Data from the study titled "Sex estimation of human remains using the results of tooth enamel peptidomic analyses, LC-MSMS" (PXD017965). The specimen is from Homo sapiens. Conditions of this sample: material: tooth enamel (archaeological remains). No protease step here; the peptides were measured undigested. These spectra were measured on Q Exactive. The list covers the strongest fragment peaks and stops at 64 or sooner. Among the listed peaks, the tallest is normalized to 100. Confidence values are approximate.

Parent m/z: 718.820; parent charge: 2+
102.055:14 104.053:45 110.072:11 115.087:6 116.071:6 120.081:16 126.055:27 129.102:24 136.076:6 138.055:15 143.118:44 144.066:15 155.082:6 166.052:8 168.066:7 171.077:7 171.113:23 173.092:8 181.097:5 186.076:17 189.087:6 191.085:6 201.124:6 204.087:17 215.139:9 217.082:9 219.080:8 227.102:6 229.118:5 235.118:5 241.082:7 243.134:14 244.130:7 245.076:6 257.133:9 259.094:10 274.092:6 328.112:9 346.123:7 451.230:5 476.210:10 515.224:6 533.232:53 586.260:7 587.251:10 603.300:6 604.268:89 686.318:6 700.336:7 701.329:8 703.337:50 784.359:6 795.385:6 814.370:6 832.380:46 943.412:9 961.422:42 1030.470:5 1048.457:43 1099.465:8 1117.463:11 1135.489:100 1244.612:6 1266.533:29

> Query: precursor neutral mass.
The neutral mass is 1435.625 Da, from (m/z − 1.00728) × 2.

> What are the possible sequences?
GIMSSEEVAGGRED
Certainty: confident, 99%

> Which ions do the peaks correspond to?
102.06 = imm E; 104.05 = imm M; 143.12 = a2; 171.11 = b2; 189.09 = int. SE-CO; 191.09 = int. MS-CO; 201.12 = int. EV-CO; 217.08 = int. SE; 219.08 = int. MS; 229.12 = int. EV; 241.08 = int. EE-H2O; 245.08 = y2-H2O; 259.09 = int. EE; 328.11 = int. SEE-H2O; 346.12 = int. SEE; 515.22 = y5-H2O; 533.23 = y5; 586.26 = y6-H2O; 587.25 = b6-H2O; 604.27 = y6; 703.34 = y7; 814.37 = y8-H2O; 832.38 = y8; 943.41 = b10-H2O; 961.42 = b10; 1048.46 = y10; 1135.49 = y11; 1266.53 = y12